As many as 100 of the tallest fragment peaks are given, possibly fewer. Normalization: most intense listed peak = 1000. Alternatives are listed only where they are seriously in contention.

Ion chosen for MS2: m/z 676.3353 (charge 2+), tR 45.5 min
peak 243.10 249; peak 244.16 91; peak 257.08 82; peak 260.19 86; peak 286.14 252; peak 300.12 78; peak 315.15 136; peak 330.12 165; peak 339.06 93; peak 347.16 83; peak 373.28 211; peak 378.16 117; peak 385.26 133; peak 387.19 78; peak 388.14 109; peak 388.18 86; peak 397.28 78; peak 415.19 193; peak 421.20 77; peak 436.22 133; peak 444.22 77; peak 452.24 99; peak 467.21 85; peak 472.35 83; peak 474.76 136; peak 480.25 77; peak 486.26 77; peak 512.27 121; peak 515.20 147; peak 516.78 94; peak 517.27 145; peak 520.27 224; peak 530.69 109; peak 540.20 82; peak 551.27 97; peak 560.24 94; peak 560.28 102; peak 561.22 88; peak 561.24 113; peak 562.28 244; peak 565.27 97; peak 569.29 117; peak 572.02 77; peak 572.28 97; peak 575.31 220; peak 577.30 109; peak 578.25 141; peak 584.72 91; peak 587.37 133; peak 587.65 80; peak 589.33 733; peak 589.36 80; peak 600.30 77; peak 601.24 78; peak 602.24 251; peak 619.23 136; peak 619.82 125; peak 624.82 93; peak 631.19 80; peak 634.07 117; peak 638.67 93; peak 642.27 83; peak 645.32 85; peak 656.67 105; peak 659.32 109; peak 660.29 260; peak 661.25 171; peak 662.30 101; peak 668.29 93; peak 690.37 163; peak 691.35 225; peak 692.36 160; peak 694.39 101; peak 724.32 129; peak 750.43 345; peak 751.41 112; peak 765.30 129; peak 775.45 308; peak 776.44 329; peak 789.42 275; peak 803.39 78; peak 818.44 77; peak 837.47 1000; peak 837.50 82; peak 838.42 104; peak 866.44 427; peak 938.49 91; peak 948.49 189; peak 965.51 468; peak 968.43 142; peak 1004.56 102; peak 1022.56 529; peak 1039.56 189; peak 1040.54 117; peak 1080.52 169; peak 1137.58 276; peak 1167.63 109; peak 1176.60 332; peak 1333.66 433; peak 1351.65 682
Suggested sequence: DVDGQSYDVLIK (near certain)
Modifications: none | Monoisotopic mass: 1350.6667 Da | Explained intensity: 23% | Cleavages seen: 8 of 11 | Precursor neutral mass: 1350.656 Da | Peptide ends: one end was not made by the enzyme
Fragment matches:
| m/z | ion |
|---|---|
| 260.19 | y2 |
| 330.12 | b3 |
| 373.28 | y3 |
| 472.35 | y4 |
| 474.76 | y8-NH3 2+ |
| 515.20 | b5 |
| 569.29 | y10 2+ |
| 587.37 | y5 |
| 602.24 | b6 |
| 750.43 | y6 |
| 765.30 | b7 |
| 837.47 | y7 |
| 948.49 | y8-NH3 |
| 1004.56 | y9-H2O |
| 1022.56 | y9 |
| 1137.58 | y10 |

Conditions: Peptides were generated by digestion with trypsin.